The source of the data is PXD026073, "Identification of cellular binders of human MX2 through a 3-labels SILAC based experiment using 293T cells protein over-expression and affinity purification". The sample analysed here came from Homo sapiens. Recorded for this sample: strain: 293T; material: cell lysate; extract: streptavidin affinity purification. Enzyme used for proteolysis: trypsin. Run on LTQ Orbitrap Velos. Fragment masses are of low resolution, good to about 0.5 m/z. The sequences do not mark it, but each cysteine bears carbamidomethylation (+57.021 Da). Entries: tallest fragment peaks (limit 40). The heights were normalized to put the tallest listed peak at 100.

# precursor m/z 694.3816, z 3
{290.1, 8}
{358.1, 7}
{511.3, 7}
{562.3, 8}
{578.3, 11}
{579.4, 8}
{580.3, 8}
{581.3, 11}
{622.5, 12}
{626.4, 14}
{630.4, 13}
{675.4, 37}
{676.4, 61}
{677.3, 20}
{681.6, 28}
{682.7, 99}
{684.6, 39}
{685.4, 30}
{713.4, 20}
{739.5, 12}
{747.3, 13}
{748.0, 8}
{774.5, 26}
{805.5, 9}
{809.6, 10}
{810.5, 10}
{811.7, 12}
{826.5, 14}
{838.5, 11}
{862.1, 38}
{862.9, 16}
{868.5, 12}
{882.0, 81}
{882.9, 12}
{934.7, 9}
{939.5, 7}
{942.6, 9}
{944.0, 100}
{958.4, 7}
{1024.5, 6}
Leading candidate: GHYTEGAELVDAVLDVVR[Label:13C(6)]K[Label:2H(4)]
Probability: 99%
Chemical formula: C85[13C]6H143[2H]4N25O30; Calculated mass: 2080.1198 Da; Precursor error: +1.5 ppm; Intensity explained: 33%; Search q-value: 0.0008; Measured neutral mass: 2080.123 Da
Interpreted peaks: b3 = 358.1, y4 = 511.3, y10^2 = 562.3, b12^2 = 622.5, y5 = 626.4, y18^3 = 675.4, y6 = 739.5, y14^2 = 747.3, b16-18^2 = 826.5, y7 = 838.5, y16^2 = 862.1, y17^2 = 944.0, b9 = 958.4, y9 = 1024.5